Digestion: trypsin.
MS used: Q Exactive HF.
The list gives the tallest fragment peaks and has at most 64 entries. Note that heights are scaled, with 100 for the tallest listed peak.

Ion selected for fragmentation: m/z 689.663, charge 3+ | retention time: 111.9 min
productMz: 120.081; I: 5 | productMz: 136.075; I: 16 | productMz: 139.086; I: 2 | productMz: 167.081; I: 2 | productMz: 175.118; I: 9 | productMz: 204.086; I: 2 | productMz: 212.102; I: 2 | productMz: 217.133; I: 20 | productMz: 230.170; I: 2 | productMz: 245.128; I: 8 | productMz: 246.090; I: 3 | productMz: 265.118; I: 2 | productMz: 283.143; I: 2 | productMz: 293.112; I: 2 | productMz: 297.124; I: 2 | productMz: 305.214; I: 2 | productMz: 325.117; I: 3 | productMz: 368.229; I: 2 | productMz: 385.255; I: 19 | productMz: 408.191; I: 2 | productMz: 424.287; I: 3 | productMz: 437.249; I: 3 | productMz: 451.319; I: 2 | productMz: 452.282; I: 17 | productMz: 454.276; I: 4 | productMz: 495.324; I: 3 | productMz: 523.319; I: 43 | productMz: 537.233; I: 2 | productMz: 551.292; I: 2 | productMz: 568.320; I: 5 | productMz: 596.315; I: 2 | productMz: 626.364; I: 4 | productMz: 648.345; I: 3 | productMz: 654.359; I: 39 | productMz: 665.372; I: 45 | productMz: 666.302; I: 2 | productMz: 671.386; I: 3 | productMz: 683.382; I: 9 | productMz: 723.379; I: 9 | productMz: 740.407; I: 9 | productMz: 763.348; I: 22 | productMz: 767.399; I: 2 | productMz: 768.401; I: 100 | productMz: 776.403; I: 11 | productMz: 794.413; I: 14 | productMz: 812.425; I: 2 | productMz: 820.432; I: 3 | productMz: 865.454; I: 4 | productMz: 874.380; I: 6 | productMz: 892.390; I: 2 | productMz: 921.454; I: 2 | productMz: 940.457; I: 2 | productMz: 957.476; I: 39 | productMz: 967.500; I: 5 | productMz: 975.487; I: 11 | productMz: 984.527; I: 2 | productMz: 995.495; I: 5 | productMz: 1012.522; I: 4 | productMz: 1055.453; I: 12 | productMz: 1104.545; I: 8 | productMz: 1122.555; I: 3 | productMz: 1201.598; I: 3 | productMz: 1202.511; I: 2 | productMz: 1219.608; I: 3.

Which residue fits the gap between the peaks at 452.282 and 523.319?
The step is 71.037; alanine (A) has residue mass 71.037 and matches it.

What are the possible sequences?
- [TMTpro]-FAMNPFYEPNS[Phospho]PIR 0.99

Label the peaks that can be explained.
120.081 F immonium, 136.075 Y immonium, 175.118 y1, 212.102 internal NP, 217.133 internal PF-28, 245.128 internal PF, 246.090 internal MN, 265.118 internal YE-28, 293.112 internal YE, 305.214 tag ion, 368.229 y3-17, 385.255 y3, 408.191 internal PFY, 424.287 a1, 452.282 b1, 454.276 y4-98, 495.324 a2, 523.319 b2, 537.233 internal PFYE, 568.320 y5-98, 626.364 a3, 654.359 b3, 665.372 y6-98, 666.302 y5, 740.407 a4, 763.348 y6, 768.401 b4, 794.413 y7-98, 865.454 b5, 874.380 y7-18, 892.390 y7, 957.476 y8-98, 984.527 a6, 995.495 b6-17, 1012.522 b6, 1055.453 y8, 1104.545 y9-98, 1201.598 y10-98, 1202.511 y9

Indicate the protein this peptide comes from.
Trafficking protein particle complex subunit 2B (Trappc2b, D3ZVF4), residues 109 to 122 (other genes whose proteins hold it: 1).